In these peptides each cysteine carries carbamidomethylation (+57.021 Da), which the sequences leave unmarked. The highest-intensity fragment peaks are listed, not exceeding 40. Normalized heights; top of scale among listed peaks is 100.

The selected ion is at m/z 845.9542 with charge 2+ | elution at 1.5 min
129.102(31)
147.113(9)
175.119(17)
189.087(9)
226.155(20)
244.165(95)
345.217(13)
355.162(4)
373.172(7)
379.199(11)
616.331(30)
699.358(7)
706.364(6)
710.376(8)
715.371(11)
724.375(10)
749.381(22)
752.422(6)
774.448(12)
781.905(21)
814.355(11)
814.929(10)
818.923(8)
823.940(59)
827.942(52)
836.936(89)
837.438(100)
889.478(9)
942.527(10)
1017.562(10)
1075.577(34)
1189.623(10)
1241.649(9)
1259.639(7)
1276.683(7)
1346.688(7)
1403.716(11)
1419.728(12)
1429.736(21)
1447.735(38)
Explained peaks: 147.113 is y1+ +K; 244.165 is y2+ +P; 345.217 is y3+ +T; 616.331 is y6+ +PSS; 942.527 is y9+ +PTK; 189.087 is b2+ +TS; 749.381 is b7+; 1075.577 is b10+ +PTK; 1346.688 is b13+ +PSS; 1447.735 is b14+ +T; 724.375 is b14++; 129.102 is y1-H2O+; 226.155 is y2-H2O+; 373.172 is b4-H2O+; 1241.649 is b12-H2O+; 1429.736 is b14-H2O+; 715.371 is b14-H2O++; 837.438 is precursor-NH3++
Ranked matches:
1. TSTTTTRPTKPSSTPK (confidence 0.90)
Error: +2.4 ppm
Share of listed intensity explained: 55%
Cleavages seen: 6 of 15
Precursor neutral mass: 1689.894 Da
Order taken from the database: T1-S2, T3-R7, P8-K10, P11-S13

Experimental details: Proteins were cut into peptides with trypsin. Fragmentation technique: HCD.